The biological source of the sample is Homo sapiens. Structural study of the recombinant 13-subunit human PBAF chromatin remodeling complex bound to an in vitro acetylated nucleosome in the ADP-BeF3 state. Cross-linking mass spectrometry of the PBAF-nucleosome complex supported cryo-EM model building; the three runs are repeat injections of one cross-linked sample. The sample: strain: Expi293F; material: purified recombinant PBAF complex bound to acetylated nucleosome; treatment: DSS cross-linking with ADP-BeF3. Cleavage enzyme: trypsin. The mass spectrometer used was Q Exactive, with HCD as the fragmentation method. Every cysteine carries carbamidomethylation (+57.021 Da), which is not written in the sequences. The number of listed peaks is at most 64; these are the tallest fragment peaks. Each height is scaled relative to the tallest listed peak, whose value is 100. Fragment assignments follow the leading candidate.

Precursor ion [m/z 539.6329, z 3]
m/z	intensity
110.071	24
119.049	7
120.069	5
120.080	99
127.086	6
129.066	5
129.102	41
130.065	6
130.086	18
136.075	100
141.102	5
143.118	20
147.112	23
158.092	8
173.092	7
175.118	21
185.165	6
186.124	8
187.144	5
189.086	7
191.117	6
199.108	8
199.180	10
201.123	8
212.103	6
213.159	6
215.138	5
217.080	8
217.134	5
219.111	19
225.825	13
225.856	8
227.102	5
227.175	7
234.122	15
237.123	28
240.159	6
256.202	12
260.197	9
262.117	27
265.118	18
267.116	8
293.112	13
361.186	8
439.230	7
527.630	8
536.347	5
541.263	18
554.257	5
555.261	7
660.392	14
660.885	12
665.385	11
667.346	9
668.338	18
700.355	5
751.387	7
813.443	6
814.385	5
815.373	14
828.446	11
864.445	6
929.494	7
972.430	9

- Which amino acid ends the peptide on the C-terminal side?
  K = lysine.

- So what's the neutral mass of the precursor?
  1615.877 Da, the result of (m/z minus 1.00728) times 3.

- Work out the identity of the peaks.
    136.075 imm Y
  120.080 imm F
  129.102 y1-H2O
  262.117 b2
  147.112 y1
  130.086 y1-NH3
  234.122 a2
  828.446 y6
  665.385 y5
  260.197 y2
  361.186 b3
  929.494 y7
  536.347 y4
  187.144 y3²⁺

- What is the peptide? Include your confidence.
  FNVLLTTYEYIIK (prob. 99%)

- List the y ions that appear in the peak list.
  y1, y2, y3, y4, y5, y6 and y7.

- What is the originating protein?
  SWI/SNF-related matrix-associated actin-dependent regulator of chromatin subfamily A member 2 (SMARCA2, P51531), residues 823 to 835; it is shared, with other genes numbering 1.